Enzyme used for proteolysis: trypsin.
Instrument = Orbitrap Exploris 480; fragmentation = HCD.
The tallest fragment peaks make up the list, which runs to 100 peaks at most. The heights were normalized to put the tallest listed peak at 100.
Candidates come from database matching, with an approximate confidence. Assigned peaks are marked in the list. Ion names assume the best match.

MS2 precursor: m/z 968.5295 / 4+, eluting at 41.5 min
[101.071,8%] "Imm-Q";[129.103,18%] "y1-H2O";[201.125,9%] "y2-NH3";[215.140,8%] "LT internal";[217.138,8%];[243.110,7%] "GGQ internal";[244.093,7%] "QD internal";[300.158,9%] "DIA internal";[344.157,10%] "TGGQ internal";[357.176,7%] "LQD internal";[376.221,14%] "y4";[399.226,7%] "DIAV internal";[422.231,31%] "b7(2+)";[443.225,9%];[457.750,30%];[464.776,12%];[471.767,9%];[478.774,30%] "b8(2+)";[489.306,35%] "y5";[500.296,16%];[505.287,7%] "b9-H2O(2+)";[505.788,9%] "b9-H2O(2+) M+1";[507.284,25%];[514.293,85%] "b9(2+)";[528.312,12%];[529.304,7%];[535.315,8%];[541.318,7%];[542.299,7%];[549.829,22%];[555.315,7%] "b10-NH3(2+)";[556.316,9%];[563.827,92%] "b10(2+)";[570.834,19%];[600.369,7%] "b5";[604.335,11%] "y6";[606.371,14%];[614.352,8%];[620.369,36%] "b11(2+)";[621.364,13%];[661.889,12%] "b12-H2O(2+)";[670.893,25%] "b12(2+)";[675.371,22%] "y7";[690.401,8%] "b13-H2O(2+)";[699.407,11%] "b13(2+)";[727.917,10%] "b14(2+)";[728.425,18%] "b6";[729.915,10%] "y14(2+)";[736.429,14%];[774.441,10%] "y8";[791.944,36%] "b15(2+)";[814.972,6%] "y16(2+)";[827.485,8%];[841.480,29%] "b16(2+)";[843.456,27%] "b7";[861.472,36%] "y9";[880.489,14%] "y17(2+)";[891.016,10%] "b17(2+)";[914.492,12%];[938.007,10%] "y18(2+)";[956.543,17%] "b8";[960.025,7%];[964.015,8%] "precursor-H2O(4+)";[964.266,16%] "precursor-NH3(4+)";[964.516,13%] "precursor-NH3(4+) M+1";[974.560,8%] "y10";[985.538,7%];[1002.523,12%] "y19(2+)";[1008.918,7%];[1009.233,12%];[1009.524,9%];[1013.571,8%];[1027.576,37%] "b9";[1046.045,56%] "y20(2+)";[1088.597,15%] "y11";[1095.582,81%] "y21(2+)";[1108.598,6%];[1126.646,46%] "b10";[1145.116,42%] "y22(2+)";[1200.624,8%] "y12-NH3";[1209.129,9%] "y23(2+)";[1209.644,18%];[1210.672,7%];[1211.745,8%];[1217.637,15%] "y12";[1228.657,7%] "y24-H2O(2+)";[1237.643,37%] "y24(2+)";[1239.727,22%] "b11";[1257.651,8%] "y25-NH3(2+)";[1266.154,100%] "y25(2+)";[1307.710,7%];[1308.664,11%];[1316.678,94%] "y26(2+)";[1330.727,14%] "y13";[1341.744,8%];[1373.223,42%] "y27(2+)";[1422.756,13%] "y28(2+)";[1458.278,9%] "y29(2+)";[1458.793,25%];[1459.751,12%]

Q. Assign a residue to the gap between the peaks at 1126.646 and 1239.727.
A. The peaks are 113.081 apart, matching leucine or isoleucine (L/I) with residue mass 113.084.

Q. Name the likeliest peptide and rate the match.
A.
1. RKAMLQDIAVLTGGQVVSEDMGIKLENISVADLGTAK [confident, 99%]

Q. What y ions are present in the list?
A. y4, y5, y6, y7, y8, y9, y10, y11, y12, y13, y14, y16, y17, y18, y19, y20, y21, y22, y23, y24, y25, y26, y27, y28 and y29.